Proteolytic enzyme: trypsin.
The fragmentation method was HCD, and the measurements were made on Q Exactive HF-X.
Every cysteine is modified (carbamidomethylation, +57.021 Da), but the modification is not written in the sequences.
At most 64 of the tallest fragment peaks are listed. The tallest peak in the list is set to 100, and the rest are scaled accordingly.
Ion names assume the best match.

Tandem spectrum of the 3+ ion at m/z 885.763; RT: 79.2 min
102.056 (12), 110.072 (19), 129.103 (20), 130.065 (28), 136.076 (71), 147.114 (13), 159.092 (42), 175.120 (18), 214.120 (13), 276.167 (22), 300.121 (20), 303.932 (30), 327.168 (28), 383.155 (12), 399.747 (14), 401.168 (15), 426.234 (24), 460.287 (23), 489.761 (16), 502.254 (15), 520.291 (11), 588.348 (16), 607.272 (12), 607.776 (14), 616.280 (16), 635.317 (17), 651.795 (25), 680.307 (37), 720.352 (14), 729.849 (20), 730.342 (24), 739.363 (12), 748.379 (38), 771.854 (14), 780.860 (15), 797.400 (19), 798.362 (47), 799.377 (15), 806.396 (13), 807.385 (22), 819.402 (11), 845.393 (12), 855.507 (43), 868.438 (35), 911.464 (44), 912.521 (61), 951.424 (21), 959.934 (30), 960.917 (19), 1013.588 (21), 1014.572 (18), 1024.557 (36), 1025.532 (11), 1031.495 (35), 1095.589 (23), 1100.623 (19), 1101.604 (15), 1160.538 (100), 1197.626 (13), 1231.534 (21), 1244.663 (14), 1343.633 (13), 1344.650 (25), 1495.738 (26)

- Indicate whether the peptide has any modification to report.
  Negative.

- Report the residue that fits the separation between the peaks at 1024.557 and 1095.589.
  The separation is 71.032, consistent with alanine (A) at residue mass 71.037.

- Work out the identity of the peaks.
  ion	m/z
y1 +K	147.114
y4 +NMK	520.291
y5 +D	635.317
y7 +LY	911.464
y8 +L	1024.557
y9 +A	1095.589
y13	1495.738
y13^2	748.379
b6	797.400
b7 +A	868.438
b8 +Y	1031.495
b9 +E	1160.538
b12^2 +PSD	730.342
b13^2 +T	780.860
y1-H2O	129.103
y13-H2O^2	739.363
b13-H2O^2	771.854
int(PSD)	300.121
int(PSDT)	401.168
E immonium	102.056
Y immonium	136.076

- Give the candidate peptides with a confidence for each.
    YSNRLYAYEPSDTALLYDNMKK | 99%

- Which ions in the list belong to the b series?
  b6, b7, b8, b9, b12 and b13.